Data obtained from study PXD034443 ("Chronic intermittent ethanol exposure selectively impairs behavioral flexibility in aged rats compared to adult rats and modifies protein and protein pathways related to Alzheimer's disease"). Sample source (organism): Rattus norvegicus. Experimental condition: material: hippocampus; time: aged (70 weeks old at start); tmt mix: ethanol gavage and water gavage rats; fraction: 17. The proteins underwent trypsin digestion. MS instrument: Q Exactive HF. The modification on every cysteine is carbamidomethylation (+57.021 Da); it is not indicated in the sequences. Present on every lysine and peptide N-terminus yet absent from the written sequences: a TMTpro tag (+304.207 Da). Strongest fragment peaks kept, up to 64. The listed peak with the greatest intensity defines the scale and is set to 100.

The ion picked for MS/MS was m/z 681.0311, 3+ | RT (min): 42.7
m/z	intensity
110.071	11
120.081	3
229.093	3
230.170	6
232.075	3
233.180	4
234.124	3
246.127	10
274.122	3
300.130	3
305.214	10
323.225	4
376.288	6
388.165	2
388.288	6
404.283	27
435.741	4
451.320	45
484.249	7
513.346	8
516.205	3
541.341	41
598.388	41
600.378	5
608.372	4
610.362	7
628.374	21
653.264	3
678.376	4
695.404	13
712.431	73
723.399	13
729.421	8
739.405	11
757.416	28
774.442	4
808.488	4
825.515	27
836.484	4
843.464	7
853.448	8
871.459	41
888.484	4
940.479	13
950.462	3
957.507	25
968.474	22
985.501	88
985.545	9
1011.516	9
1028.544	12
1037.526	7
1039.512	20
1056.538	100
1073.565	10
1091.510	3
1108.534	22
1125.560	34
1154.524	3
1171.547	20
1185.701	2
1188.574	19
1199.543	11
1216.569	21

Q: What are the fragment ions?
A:
| m/z | ion |
|---|---|
| 110.071 | imm. H |
| 120.081 | imm. F |
| 229.093 | int. NN |
| 232.075 | int. AC |
| 246.127 | int. CI-CO |
| 274.122 | int. CI |
| 300.130 | int. NNA |
| 305.214 | cleaved tag |
| 376.288 | a1 |
| 388.165 | int. CIN |
| 404.283 | b1 |
| 451.320 | y1 |
| 484.249 | b6-H2O^2 |
| 513.346 | a2 |
| 541.341 | b2 |
| 598.388 | y2 |
| 600.378 | a3 |
| 610.362 | b3-H2O |
| 628.374 | b3 |
| 695.404 | y3-NH3 |
| 712.431 | y3 |
| 729.421 | a4 |
| 739.405 | b4-H2O |
| 757.416 | b4 |
| 808.488 | y4-NH3 |
| 825.515 | y4 |
| 843.464 | a5 |
| 853.448 | b5-H2O |
| 871.459 | b5 |
| 957.507 | a6 |
| 968.474 | b6-NH3 |
| 985.501 | b6 |
| 985.545 | y5 |
| 1028.544 | a7 |
| 1039.512 | b7-NH3 |
| 1056.538 | b7 |
| 1188.574 | a8 |
| 1199.543 | b8-NH3 |
| 1216.569 | b8 |

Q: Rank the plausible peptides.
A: VHSENNACINFK
P(correct): 99%